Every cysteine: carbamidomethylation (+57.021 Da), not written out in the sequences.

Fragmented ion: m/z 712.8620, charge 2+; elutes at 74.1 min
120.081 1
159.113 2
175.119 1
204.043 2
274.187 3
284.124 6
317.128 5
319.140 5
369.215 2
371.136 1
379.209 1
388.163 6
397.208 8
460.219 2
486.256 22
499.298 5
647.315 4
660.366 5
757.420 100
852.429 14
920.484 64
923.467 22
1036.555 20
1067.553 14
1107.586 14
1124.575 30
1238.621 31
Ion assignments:
imm. F	120.081
a(2)	159.113
y(1)	175.119
y(2)	274.187
b(3)-NH3	284.124
internal NGF	319.140
y(7)²⁺	379.209
y(6)	660.366
y(7)	757.420
y(8)	920.484
y(9)	1067.553
y(10)	1124.575
y(11)	1238.621
Ranked matches:
  SVNGFYPGSIEVR - 99%
Mods: none; Elemental formula: C64H97N17O20; Matched intensity: 68%; Bond coverage: 8 of 12; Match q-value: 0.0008; Peptide ends: one end was not made by the enzyme

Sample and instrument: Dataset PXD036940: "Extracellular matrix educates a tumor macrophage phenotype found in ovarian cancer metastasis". The sample was obtained from Homo sapiens. The sample: clinical group: ovarian cancer metastasis; extract: ECM enrichment, urea solubilization, trypsin digest. The sample was digested using trypsin. The data come from Q Exactive.